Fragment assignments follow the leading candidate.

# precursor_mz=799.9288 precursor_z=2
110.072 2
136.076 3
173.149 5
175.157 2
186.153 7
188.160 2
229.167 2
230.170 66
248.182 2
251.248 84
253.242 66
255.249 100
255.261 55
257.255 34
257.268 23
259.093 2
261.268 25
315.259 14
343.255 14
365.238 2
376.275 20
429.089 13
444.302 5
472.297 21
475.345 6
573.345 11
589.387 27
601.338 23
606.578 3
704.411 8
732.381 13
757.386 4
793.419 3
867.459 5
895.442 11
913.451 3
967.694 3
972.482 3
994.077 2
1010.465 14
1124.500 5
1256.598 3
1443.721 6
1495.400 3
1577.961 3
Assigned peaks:
- y1, 376.275
- y2, 475.345
- y3, 589.387
- y4, 704.411
- y8, 1256.598
- b1, 343.255
- b2, 472.297
- b3, 601.338
- b4, 732.381
- b5, 895.442
- b6, 1010.465
- b7, 1124.500
- a1, 315.259
- a2, 444.302
- a3, 573.345
- immonium Y, 136.076
- whole tag, 230.170
ID: [+229.1629]-LEEMYN[+0.9840]NVK[+229.1629] 99%
Modified residues: a TMT 6/10/11-plex tag on the N-terminus, deamidation on N6 and a TMT 6/10/11-plex tag on K9; Monoisotopic mass: 1597.8427 Da; Explained intensity: 36%; Cleavages seen: 8 of 8; Protein match: Apolipoprotein A-Ib (A0A3Q2D4Y7); Position in protein: 70-78; Organism: Cyprinodon variegatus; Order not fixed by the main ion series: none

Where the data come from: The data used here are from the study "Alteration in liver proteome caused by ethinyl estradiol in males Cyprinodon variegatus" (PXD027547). The analysed material came from Cyprinodon variegatus. Experimental condition: run type: fraction series; material: liver; sex: male; TMT mix: 5 ethinyl estradiol 100 ng/L pools and 5 solvent control (DMSO) pools; time: 7 days exposure. Enzymatic digestion was performed using trypsin. Acquired on LTQ Orbitrap Elite.